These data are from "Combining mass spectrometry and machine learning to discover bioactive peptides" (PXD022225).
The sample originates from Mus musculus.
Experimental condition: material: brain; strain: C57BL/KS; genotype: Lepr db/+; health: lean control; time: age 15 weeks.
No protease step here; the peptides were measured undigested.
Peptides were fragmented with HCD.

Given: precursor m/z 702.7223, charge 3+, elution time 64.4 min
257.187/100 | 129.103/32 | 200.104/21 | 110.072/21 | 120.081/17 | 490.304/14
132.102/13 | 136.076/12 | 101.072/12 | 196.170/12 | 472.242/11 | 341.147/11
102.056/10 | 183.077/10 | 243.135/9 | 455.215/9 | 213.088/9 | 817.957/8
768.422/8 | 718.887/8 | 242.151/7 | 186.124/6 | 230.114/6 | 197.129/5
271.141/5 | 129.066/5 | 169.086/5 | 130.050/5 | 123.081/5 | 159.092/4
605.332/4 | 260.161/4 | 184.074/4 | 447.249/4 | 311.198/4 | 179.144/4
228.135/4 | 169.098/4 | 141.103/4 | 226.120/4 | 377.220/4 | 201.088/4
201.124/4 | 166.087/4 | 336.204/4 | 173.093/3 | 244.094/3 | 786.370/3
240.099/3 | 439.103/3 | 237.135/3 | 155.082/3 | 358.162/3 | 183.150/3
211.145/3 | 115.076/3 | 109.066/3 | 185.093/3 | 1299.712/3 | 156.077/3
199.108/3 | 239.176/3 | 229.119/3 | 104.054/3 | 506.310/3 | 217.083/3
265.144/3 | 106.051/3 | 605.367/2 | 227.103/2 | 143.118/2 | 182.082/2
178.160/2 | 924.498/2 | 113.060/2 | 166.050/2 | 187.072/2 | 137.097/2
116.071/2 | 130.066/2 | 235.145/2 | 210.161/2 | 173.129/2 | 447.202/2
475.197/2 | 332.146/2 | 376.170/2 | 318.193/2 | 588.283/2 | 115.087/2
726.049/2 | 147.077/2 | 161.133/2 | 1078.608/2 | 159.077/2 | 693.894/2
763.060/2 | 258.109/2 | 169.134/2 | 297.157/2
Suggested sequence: AQATGKPAQYIAVHVVPDQL
Chance of being right: 0.90
Lower-ranked matches: none found
Modified residues: none
Precursor mass error: +8.6 ppm
Share of listed intensity explained: 32%
Bonds covered: 8 of 19
From protein: Macrophage migration inhibitory factor (Mif, P34884)
Protein positions: 28-47
Taxon: Mus musculus
Order taken from the database: A1-Q2, T4-V13, P17-D18
Annotated peaks: y1 at 132.102, y2 at 260.161, y4 at 472.242, b2 at 200.104, b3 at 271.141, b13 at 1299.712, b14^2+ at 718.887, b15^2+ at 768.422, b16^2+ at 817.957, y2-H2O at 242.151, y2-NH3 at 243.135, y3-NH3 at 358.162, y4-NH3 at 455.215, b2-NH3 at 183.077, ATG internal at 230.114, PAQ internal at 297.157, VHV internal at 336.204, PDQ internal at 341.147, immonium Q at 101.072, immonium H at 110.072, immonium Y at 136.076